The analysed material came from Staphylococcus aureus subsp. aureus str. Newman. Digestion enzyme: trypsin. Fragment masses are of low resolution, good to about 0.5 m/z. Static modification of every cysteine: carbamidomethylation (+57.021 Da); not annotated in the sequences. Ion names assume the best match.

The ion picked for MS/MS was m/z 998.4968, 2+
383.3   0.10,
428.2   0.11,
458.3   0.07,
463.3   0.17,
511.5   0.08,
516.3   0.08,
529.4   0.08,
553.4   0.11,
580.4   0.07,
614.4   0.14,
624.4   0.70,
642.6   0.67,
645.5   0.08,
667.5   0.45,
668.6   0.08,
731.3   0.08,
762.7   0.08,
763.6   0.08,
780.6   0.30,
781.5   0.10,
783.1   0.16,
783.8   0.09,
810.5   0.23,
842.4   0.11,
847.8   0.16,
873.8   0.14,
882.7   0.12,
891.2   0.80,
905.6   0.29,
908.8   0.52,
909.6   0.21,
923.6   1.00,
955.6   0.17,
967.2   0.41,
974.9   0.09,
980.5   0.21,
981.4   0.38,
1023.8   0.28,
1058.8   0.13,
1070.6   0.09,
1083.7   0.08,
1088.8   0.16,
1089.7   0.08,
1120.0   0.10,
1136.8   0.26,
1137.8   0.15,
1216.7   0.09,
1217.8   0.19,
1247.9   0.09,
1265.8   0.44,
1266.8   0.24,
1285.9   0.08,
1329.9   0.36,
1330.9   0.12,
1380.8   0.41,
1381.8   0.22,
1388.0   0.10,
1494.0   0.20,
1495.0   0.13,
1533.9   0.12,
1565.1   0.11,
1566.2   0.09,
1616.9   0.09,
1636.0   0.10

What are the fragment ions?
y_4 at 463.3, y_6 +GF at 667.5, y_7 +L at 780.6, y_8 +K at 908.8, y_9 +D at 1023.8, y_10 +L at 1136.8, y_11 +E at 1265.8, y_12 +D at 1380.8, y_13 +L at 1494.0, y_14 +A at 1565.1, y_14++ at 783.1, y_15++ +E at 847.8, y_16++ +S at 891.2, b_7 at 731.3, b_10 +ELD at 1088.8, b_11 +K at 1216.7, b_12 +L at 1329.9, b_14 +GF at 1533.9, y_7-NH3 at 763.6, b_8-H2O at 842.4, b_9-H2O at 955.6, b_10-H2O at 1070.6, b_15-H2O at 1616.9, y_6 13C at 668.6, y_7 13C at 781.5, y_8 13C at 909.6, b_10 13C at 1089.7, y_10 13C at 1137.8, y_11 13C at 1266.8, b_12 13C at 1330.9, y_12 13C at 1381.8, y_13 13C at 1495.0, y_14 13C at 1566.2

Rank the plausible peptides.
SQSEALDELDKLGFTTNK
Confidence in the match: 99%

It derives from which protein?
DNA ligase (ligA, A6QID2), residues 231 to 248.

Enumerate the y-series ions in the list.
y4, y6, y7, y8, y9, y10, y11, y12, y13, y14, y15 and y16.

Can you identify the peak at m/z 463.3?
Identity of m/z 463.3: y_4 - the last 4 residues (TTNK), charge 1+.